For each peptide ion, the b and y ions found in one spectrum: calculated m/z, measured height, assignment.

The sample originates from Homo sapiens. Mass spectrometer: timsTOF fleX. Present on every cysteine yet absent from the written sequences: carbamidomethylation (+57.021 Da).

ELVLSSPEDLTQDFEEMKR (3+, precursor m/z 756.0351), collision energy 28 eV
243.134   68 [b2]
342.202   50 [b3]
455.286   42 [b4]
541.750   33 [y8++]
542.318   28 [b5]
563.297   27 [y4]
629.350   27 [b6]
648.816   35 [y10++]
706.330   27 [y11++]
726.403   20 [b7]
819.377   77 [y13++]
839.408   41 [y6]
855.446   21 [b8]
862.893   57 [y14++]
906.409   100 [y15++]
954.435   22 [y7]
962.951   39 [y16++]
970.473   8 [b9]
1012.486   26 [y17++]
1427.690   24 [b13]

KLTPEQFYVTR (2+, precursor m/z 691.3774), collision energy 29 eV
440.287   89 [b4]
685.367   63 [y5]
813.425   70 [y6]
942.468   89 [y7]
1039.521   100 [y8]
1140.568   86 [y9]
1253.652   68 [y10]

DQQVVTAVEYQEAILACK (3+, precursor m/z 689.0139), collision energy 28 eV
244.093   30 [b2]
307.143   31 [y2]
372.151   100 [b3]
378.181   52 [y3]
471.220   43 [b4]
491.265   42 [y4]
548.279   56 [y9++]
570.288   60 [b5]
604.349   22 [y5]
612.800   89 [y10++]
662.334   66 [y11++]
671.336   68 [b6]
675.386   44 [y6]
742.373   74 [b7]
748.377   58 [y13++]
797.911   58 [y14++]
804.428   28 [y7]
841.441   34 [b8]
932.487   34 [y8]
970.484   15 [b9]
1224.593   33 [y10]
1323.661   39 [y11]

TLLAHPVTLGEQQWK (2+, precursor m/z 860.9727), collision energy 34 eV
333.192   22 [y2]
399.260   94 [b4]
536.319   100 [b5]
633.372   79 [b6]
732.440   9 [b7]
833.488   57 [b8]
888.457   81 [y7]
989.505   42 [y8]
1185.626   89 [y10]

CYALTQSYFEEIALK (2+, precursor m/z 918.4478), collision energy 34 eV
324.101   100 [b2]
573.361   59 [y5]
609.270   52 [b5]
737.329   93 [b6]
849.472   56 [y7]
1328.673   11 [y11]

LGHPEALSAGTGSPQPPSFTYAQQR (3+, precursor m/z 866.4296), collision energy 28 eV
303.178   8 [y2]
308.172   8 [b3]
502.273   13 [y4]
546.278   21 [b12++]
549.272   25 [y9++]
589.794   17 [b13++]
597.799   100 [y10++]
638.320   24 [b14++]
665.337   6 [y5]
702.349   42 [b15++]
710.354   53 [y12++]
718.388   12 [b7]
750.876   17 [b16++]
753.870   28 [y13++]
766.384   5 [y6]
782.381   13 [y14++]
799.402   11 [b17++]
805.420   15 [b8]
842.918   21 [b18++]
861.416   15 [y16++]
876.457   16 [b9]
896.934   23 [y17++]
913.453   19 [y7]
916.452   24 [b19++]
933.479   11 [b10]
940.450   17 [y18++]
1000.485   13 [y8]
1034.526   12 [b11]
1048.508   12 [b21++]
1084.026   6 [b22++]
1091.548   9 [b12]
1097.537   15 [y9]
1178.580   14 [b13]
1194.590   23 [y10]
1322.649   9 [y11]
1403.691   17 [b15]
1419.702   7 [y12]

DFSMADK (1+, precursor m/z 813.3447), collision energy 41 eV
262.140   59 [y2]
333.177   74 [y3]
350.135   100 [b3]
464.217   58 [y4]
481.175   47 [b4]
551.249   51 [y5]
552.212   77 [b5]
698.318   57 [y6]

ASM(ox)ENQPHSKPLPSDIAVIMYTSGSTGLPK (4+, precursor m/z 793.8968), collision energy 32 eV
424.230   100 [y9++]
515.319   27 [y5]
571.282   72 [y11++]
602.351   39 [y6]
627.824   74 [y12++]
659.372   26 [y7]
746.404   50 [y8]
847.452   81 [y9]
874.917   69 [b16++]
959.970   82 [b18++]
1010.515   68 [y10]
1016.512   49 [b19++]
1082.032   60 [b20++]
1141.556   40 [y11]
1254.640   62 [y12]
1353.708   58 [y13]

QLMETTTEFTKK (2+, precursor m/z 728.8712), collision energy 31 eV
373.190   48 [b3]
502.233   43 [b4]
652.366   100 [y5]
753.414   40 [y6]
854.462   14 [y7]
955.509   15 [y8]
1215.593   30 [y10]

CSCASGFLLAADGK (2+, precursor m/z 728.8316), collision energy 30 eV
390.198   100 [y4]
408.101   71 [b3]
461.235   54 [y5]
479.138   67 [b4]
566.170   75 [b5]
574.320   66 [y6]
623.191   52 [b6]
687.404   41 [y7]
770.260   37 [b7]
834.472   59 [y8]
883.344   52 [b8]
891.493   66 [y9]
978.525   40 [y10]
996.428   68 [b9]
1049.563   58 [y11]
1209.593   40 [y12]
1310.550   9 [b13]